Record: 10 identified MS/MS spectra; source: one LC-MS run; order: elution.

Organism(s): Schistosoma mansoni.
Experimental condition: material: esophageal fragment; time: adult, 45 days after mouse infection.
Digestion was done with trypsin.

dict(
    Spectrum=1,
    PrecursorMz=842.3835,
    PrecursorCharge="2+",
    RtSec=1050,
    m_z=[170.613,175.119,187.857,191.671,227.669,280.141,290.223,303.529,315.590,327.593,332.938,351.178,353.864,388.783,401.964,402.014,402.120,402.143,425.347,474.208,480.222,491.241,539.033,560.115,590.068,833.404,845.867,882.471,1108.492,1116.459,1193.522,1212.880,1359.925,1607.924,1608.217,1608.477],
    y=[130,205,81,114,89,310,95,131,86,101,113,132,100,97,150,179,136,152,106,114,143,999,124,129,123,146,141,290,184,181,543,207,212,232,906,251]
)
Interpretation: AAHAEANADRADMANR
Confidence: good
Other possibilities: none in contention
Mods: none
Precursor error: -1.1 ppm
Explained intensity: 33%
Backbone bonds with an ion: 6 of 15
Stretches of unproven order: A1-H3, A6-D9, R10-D12, M13-N15
Fragment matches:
ion	m/z
y1	175.12
b3	280.14
b4	351.18
b5	480.22
y4	491.24
y7	833.40
b12	1193.52

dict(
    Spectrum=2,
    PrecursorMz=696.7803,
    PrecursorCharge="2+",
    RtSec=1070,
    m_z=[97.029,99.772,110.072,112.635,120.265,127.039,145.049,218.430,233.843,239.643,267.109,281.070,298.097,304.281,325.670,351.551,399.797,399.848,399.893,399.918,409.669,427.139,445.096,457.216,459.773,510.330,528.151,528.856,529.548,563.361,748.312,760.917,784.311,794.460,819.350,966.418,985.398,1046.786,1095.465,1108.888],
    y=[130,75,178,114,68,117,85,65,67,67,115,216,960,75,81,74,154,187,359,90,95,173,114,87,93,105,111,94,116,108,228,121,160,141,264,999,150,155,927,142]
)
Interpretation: C[+57.0215]HEFANC[+57.0215]QNGR
Confidence: good
Other possibilities: none in contention
Mods: carbamidomethylation on C1 and carbamidomethylation on C7
Precursor error: +0.1 ppm
Explained intensity: 51%
Backbone bonds with an ion: 4 of 10
Stretches of unproven order: C1-H2, N6-R11
Fragment matches:
ion	m/z
immonium H	110.07
int(HE)	267.11
b2	298.10
b3	427.14
y4-NH3	457.22
y6	748.31
y7	819.35
y8	966.42
y9	1095.47

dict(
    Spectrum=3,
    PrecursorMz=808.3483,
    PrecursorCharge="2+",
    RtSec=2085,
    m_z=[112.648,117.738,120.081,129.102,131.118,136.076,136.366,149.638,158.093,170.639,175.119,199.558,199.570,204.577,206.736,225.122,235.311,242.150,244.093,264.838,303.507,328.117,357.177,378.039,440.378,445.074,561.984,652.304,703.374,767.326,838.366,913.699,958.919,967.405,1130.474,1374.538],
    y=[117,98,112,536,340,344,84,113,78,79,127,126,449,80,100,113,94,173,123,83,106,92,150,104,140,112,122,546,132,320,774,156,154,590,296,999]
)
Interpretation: IQDEYEADYEANR
Confidence: firm
Other possibilities: none in contention
Mods: none
Precursor error: +1.4 ppm
Explained intensity: 57%
Backbone bonds with an ion: 8 of 12
Stretches of unproven order: I1-Q2, Y9-N12
Fragment matches:
ion	m/z
immonium Y	136.08
y1-NH3	158.09
y1	175.12
b2-NH3	225.12
b2	242.15
int(QD)	244.09
b3	357.18
y5	652.30
y6	767.33
y7	838.37
y8	967.41
y9	1130.47
y11	1374.54

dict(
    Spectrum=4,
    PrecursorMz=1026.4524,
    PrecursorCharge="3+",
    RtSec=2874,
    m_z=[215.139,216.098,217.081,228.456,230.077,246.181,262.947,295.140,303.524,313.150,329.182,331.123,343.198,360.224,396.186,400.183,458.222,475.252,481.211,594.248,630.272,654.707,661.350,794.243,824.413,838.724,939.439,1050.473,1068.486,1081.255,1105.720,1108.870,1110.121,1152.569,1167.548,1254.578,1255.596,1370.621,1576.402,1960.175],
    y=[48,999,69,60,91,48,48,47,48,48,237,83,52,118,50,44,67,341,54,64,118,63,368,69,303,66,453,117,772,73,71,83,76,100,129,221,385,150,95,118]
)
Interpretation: SQIESPSQTTDMSTTNDSVEDYSVDNVK
Confidence: good
Other possibilities: none in contention
Mods: none
Precursor error: +1.7 ppm
Explained intensity: 73%
Backbone bonds with an ion: 12 of 27
Protein match: Golgi resident protein GCP60 (G4M014)
Stretches of unproven order: S1-Q2, S5-D17, S23-V24, V27-K28
Fragment matches:
ion	m/z
b2	216.10
int(ES)	217.08
int(ND)	230.08
y2	246.18
int(PSQ-H2O)	295.14
int(PSQ)	313.15
b3	329.18
int(TND)	331.12
y3-NH3	343.20
y3	360.22
int(SPSQ)	400.18
b4	458.22
y4	475.25
int(PSQTTD)	630.27
y6	661.35
y7	824.41
y8	939.44
y9-H2O	1050.47
y9	1068.49
y10	1167.55
y11	1254.58

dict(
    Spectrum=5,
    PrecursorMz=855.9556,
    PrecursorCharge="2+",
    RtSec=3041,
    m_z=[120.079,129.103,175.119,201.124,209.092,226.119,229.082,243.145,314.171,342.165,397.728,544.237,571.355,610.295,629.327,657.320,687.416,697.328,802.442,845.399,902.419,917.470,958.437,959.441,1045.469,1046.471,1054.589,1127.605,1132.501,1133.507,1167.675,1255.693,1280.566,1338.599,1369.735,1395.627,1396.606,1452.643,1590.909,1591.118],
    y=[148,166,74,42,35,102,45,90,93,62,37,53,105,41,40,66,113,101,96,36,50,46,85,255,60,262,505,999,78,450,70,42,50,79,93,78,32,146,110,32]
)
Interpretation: [+42.0106]-ADINKPLDDNVVISR
Confidence: firm
Other possibilities: none in contention
Mods: acetylation on the N-terminus
Precursor error: +1.1 ppm
Explained intensity: 34%
Backbone bonds with an ion: 8 of 14
Protein match: Solute carrier family 12 member 9 (A0A3Q0KQ34)
Stretches of unproven order: A1-D2, P6-L7, N10-S14
Fragment matches:
ion	m/z
y1	175.12
b2	229.08
a3	314.17
b3	342.17
b7²⁺	397.73
b11-H2O²⁺	610.30
y6	687.42
y7	802.44
y8	917.47
y10	1127.61
y11	1255.69
y12	1369.74

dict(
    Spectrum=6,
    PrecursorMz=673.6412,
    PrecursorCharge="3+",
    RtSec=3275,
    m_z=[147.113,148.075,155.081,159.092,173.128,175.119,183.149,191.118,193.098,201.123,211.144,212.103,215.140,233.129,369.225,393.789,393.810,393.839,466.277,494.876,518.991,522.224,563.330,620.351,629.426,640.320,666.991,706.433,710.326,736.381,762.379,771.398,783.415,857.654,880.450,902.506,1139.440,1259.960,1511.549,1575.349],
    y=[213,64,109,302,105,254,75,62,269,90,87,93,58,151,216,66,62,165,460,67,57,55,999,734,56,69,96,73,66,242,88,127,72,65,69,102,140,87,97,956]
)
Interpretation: YGPAWDDGYGGPYGPPPPR
Confidence: good
Other possibilities: none in contention
Mods: none
Precursor error: +2.9 ppm
Explained intensity: 51%
Backbone bonds with an ion: 7 of 18
Protein match: Putative rna binding motif protein 4,lark (G4V7B4)
Stretches of unproven order: Y1-G11
Fragment matches:
ion	m/z
int(GP)	155.08
immonium W	159.09
y1	175.12
a2	193.10
int(GGP)	212.10
y3	369.23
y4	466.28
y5	563.33
y6	620.35
y7	783.42
b11	1139.44

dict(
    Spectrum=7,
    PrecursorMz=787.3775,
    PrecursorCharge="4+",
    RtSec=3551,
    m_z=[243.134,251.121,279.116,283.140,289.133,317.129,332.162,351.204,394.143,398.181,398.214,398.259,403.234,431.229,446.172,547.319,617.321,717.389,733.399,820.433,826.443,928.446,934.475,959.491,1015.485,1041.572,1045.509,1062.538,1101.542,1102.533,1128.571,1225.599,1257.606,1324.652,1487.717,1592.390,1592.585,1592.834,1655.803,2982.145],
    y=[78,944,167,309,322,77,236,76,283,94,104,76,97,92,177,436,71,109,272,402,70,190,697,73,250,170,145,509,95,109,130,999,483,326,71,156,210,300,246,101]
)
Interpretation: MFDVTYDHPVTGKPAYVYQNSWGLTTR
Confidence: good
Other possibilities: none in contention
Mods: none
Precursor error: -5.0 ppm
Explained intensity: 60%
Backbone bonds with an ion: 11 of 26
Protein match: Proline--tRNA ligase (A0A3Q0KMZ1)
Stretches of unproven order: M1-F2, V4-K13, P14-A15, G23-R27
Fragment matches:
ion	m/z
a2	251.12
b2	279.12
int(PAY)	332.16
b3	394.14
int(PAYV)	431.23
y5	547.32
y6	733.40
y7	820.43
y8	934.48
y9-NH3	1045.51
y9	1062.54
y10	1225.60
y11	1324.65
y12	1487.72
y14	1655.80

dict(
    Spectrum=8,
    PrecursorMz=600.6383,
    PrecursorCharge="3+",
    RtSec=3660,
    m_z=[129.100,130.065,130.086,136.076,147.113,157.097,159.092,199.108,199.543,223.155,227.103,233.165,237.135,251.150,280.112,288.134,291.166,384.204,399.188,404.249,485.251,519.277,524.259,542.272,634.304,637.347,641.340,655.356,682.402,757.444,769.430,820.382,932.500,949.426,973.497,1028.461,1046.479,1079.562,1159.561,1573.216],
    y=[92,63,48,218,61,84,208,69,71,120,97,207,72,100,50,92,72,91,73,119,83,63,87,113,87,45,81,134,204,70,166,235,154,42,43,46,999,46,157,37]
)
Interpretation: VGTFVHIPEWDDLGSK
Confidence: firm
Other possibilities: none in contention
Mods: none
Precursor error: +2.3 ppm
Explained intensity: 62%
Backbone bonds with an ion: 10 of 15
Stretches of unproven order: V1-G2, T3-H6, G14-S15
Fragment matches:
ion	m/z
a2	129.10
y1-NH3	130.09
y1	147.11
b2	157.10
immonium W	159.09
int(PE-CO)	199.11
int(HI-CO)	223.16
int(PE)	227.10
int(VH)	237.14
int(HI)	251.15
y3	291.17
int(FVH)	384.20
y4	404.25
int(TFVH)	485.25
y5	519.28
y6	634.30
b6	641.34
y7	820.38
y8	949.43
y9-H2O	1028.46
y9	1046.48
y10	1159.56
Probably mixed in: FLWDC[+57.0215]FYSPQRPGK (3+, m/z 600.95): y6 682.40, y7 769.43, y8 932.50, y9 1079.56

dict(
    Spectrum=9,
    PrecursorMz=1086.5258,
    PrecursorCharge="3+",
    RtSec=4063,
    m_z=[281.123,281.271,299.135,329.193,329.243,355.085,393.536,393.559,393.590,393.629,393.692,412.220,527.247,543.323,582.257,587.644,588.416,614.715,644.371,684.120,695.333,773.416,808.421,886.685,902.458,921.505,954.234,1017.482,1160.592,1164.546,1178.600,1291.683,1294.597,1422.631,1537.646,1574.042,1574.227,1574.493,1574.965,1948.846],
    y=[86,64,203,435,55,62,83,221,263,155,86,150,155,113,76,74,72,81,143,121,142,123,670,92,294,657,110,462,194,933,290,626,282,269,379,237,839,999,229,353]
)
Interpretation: IVEHTDLLTSSLPSNLDEEFDEETTIGPR
Confidence: good
Other possibilities: none in contention
Mods: none
Precursor error: -2.1 ppm
Explained intensity: 60%
Backbone bonds with an ion: 13 of 28
Stretches of unproven order: I1-D6, T9-L12, P13-L16, T25-I26, G27-R29
Fragment matches:
ion	m/z
int(PSN-H2O)	281.12
int(PSN)	299.14
y3	329.19
int(LPSN)	412.22
int(PSNLD)	527.25
y5	543.32
y6	644.37
b6	695.33
y7	773.42
b7	808.42
y8	902.46
b8	921.51
y9	1017.48
y10	1164.55
b11-H2O	1178.60
b12-H2O	1291.68
y12	1422.63
y13	1537.65
y17	1948.85

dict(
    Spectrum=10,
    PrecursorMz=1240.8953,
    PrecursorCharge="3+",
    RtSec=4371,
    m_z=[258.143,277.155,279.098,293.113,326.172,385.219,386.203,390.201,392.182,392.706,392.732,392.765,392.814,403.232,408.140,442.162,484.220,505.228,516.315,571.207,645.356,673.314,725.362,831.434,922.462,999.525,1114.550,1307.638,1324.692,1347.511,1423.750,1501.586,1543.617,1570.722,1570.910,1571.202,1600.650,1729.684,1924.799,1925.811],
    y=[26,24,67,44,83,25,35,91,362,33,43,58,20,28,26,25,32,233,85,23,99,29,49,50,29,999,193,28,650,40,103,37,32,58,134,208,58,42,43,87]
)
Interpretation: [+42.0106]-AIYDYEGPVDDDDDVESNKDVPIDPAWELQQK
Confidence: good
Other possibilities: none in contention
Mods: acetylation on the N-terminus
Precursor error: +0.1 ppm
Explained intensity: 77%
Backbone bonds with an ion: 10 of 31
Protein match: Putative alpha-actinin (G4VBW4)
Stretches of unproven order: A1-Y3, Y5-D20, P22-I23, P25-A26, Q30-K32
Fragment matches:
ion	m/z
y2-NH3	258.14
int(IY)	277.16
int(YD)	279.10
int(YE)	293.11
int(PID)	326.17
y3-H2O	385.22
y3-NH3	386.20
b3	390.20
int(IYD)	392.18
y3	403.23
int(DYE)	408.14
int(YDY)	442.16
int(PAWE)	484.22
b4	505.23
y4	516.32
int(YDYE)	571.21
y5	645.36
int(PAWELQ)	725.36
y6	831.43
y8	999.53
y9	1114.55
y11	1324.69
y12	1423.75